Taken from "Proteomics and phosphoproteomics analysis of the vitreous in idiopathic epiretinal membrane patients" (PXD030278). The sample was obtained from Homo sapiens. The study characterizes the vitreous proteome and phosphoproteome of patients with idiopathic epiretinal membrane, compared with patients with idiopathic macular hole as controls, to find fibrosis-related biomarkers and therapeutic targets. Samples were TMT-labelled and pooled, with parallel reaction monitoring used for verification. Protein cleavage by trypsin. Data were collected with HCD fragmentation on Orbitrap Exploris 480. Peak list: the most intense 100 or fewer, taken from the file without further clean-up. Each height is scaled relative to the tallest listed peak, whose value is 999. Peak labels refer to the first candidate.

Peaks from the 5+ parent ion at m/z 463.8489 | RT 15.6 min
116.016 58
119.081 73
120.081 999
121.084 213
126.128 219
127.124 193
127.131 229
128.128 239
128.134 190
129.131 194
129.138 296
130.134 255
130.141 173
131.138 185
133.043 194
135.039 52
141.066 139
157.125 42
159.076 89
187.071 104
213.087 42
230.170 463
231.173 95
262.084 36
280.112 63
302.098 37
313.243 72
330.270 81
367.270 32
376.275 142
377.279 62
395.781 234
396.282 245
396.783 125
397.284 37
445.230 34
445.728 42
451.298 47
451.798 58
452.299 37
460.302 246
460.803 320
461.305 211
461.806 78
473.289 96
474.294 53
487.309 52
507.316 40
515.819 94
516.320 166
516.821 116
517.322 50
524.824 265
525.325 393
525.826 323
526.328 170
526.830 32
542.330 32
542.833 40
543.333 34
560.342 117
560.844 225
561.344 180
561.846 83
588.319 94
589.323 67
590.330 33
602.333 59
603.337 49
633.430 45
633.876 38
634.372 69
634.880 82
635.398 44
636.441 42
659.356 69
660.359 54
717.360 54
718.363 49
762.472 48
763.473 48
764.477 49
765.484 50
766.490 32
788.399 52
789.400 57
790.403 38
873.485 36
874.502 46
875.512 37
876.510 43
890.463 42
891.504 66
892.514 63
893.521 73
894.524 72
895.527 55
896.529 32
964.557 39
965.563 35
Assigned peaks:
* 376.275 = y1 +K[TMT6plex]
* 367.270 = y2 2+ +K[TMT6plex]
* 395.781 = y3 2+ +G
* 460.302 = y4 2+ +E
* 524.824 = y5 2+ +E
* 560.342 = y6 2+ +A
* 633.876 = y7 2+ +F
* 187.071 = b2 +AD
* 302.098 = b3 +D
* 659.356 = b4 +K[TMT6plex]
* 788.399 = b5 +E
* 445.230 = b6 2+ +T
* 451.298 = y4-H2O 2+
* 515.819 = y5-H2O 2+
* 159.076 = a2
* 588.319 = internal DDK[TMT6plex]
* 602.333 = internal DK[TMT6plex]E
* 717.360 = internal DDK[TMT6plex]E
* 120.081 = imm(F)
* 133.043 = imm(C(cam))
* 230.170 = cleaved tag
* 126.128 = reporter
* 127.124 = reporter
* 127.131 = reporter
* 128.128 = reporter
* 128.134 = reporter
* 129.131 = reporter
* 129.138 = reporter
* 130.134 = reporter
* 130.141 = reporter
* 131.138 = reporter
* 121.084 = imm(F) M+1
* 231.173 = cleaved tag M+1
* 377.279 = y1 M+1
* 589.323 = internal DDK[TMT6plex] M+1
* 590.330 = internal DDK[TMT6plex] M+2
* 660.359 = b4 M+1
* 718.363 = internal DDK[TMT6plex]E M+1
What it could be:
* ADDK[TMT6plex]ETC[Carbamidomethyl]FAEEGK[TMT6plex]K[TMT6plex], probability 99%
Modified residues: a TMT 6/10/11-plex tag on K4, carbamidomethylation on C7, a TMT 6/10/11-plex tag on K13 and a TMT 6/10/11-plex tag on K14
Calculated monoisotopic mass: 2314.2083 Da
Error: -0.1 ppm
Explained intensity: 54%
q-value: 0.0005
From protein: Albumin (ALB, P02768)
Species: Homo sapiens
Residues the ladder does not order: A1-D2